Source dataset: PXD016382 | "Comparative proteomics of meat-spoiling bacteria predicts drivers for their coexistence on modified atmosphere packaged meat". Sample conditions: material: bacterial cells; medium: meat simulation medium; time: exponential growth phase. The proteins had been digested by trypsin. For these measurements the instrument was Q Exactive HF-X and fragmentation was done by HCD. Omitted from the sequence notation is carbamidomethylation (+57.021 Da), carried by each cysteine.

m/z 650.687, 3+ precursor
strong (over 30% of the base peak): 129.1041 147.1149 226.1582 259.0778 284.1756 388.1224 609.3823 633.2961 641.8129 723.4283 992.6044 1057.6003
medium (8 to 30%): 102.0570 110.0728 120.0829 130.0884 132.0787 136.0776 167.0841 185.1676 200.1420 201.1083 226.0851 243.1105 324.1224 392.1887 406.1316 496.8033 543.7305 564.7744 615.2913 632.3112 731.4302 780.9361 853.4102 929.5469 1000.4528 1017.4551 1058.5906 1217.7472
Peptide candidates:
  EM(+15.99)EVPMPKPTAHQVIVK (prob. 90%)
Modifications: oxidation on M2 | Molecular formula: C86H144N22O25S2 | Intensity explained: 52% | Bonds covered: 5 of 16 | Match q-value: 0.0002 | Measured neutral mass: 1949.039 Da | Order not shown by the fragments: E1-E3, P5-M6, P7-K8, P9-V16
Assigned peaks:
102.0570 → a1
110.0728 → Imm-H
129.1041 → y1-H2O
130.0884 → y1-NH3
147.1149 → y1
226.1582 → internal-PK
259.0778 → b2-H2O
388.1224 → b3-H2O
406.1316 → b3
496.8033 → y9 2+
609.3823 → y11 2+
723.4283 → y13 2+
992.6044 → y9
1217.7472 → y11